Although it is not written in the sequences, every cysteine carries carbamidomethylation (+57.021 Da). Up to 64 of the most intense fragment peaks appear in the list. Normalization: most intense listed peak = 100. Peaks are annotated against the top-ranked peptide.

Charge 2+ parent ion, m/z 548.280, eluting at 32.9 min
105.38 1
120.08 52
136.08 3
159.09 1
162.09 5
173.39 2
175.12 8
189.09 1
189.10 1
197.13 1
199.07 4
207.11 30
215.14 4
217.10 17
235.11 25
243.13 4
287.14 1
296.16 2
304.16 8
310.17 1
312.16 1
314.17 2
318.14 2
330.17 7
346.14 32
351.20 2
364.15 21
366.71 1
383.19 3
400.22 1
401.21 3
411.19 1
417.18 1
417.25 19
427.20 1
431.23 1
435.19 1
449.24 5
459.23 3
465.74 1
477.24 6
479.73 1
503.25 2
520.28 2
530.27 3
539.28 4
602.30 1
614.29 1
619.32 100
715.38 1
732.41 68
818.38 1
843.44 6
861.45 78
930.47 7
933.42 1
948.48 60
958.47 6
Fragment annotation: y_5 (619.32), y_7 (861.45), y_6 (732.41), y_8 (948.48), imm. F (120.08), b_3-H2O (346.14), a_2 (207.11), b_2 (235.11), b_3 (364.15), y_3 (417.25), b_2-H2O (217.10), y_1 (175.12), y_2 (304.16), y_8-H2O (930.47), int SEL (330.17), b_4 (477.24), y_7-H2O (843.44), a_4 (449.24), prec-H2O^2 (539.28), int EL (243.13), int EL-CO (215.14), int SELA (401.21), b_5-H2O (530.27), b_4-H2O (459.23), int ELA-H2O (296.16), int ELA (314.17), y_7^2 (431.23), y_8-H2O^2 (465.74), y_5^2 (310.17), y_6^2 (366.71), int SEL-H2O (312.16), y_5-NH3 (602.30), y_3-NH3 (400.22), y_6-NH3 (715.38), y_2-NH3 (287.14)
Possible peptides:
  FSELAMLER	firm
Mods: none
Formula: C48H78N12O15S
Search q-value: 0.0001
Protein's organism: Ferrimicrobium acidiphilum
Order not shown by the fragments: A5-M6

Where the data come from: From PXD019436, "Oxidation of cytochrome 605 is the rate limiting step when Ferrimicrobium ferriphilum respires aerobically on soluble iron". Organism(s): Ferrimicrobium acidiphilum DSM 19497. Conditions of this sample: run type: fraction series; strain: DSM 19497; material: cells; fraction: basic reverse phase fraction 09. Digestion: trypsin. Instrument: Orbitrap Fusion; fragmentation: HCD.